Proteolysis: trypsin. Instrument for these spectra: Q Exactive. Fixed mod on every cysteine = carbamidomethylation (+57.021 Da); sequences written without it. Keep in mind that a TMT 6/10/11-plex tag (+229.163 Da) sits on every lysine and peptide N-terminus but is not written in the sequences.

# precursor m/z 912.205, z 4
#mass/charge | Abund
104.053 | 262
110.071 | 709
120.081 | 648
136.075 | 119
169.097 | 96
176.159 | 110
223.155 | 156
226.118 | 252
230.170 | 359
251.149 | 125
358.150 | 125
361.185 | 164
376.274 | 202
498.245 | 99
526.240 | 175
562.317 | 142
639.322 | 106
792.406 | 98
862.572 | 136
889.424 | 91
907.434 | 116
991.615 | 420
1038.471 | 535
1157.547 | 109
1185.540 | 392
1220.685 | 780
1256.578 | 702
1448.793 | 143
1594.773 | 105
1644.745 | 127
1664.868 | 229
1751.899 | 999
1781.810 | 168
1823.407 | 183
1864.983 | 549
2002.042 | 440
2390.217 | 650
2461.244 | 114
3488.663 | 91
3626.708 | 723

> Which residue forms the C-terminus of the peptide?
K = lysine.

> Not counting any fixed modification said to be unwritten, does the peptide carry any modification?
No modification to report.

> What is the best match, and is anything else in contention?
#1 GFQTEDMFAPAGYHISSELDGGDEKEK	firm, 99%

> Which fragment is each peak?
y1: 376.274
y3: 862.572
y4: 991.615
y7: 1220.685
y9: 1448.793
y11: 1664.868
y12: 1751.899
y13: 1864.983
y14: 2002.042
y18: 2390.217
y19: 2461.244
b3: 562.317
b5: 792.406
b6: 907.434
b7: 1038.471
b8: 1185.540
b9: 1256.578
b13: 1644.745
b14: 1781.810
b6-H2O: 889.424
a8: 1157.547
precursor 2+: 1823.407
internal AP: 169.097
internal HI-CO: 223.155
internal PAG: 226.118
internal HI: 251.149
internal GYH: 358.150
internal PAGYH: 526.240
internal PAGYHI: 639.322
immonium M: 104.053
immonium H: 110.071
immonium F: 120.081
immonium Y: 136.075
intact tag: 230.170

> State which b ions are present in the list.
b3, b5, b6, b7, b8, b9, b13 and b14.

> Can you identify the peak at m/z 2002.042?
m/z 2002.042 is labelled y14, which refers to the last 14 residues (HISSELDGGDEKEK), charge 1+.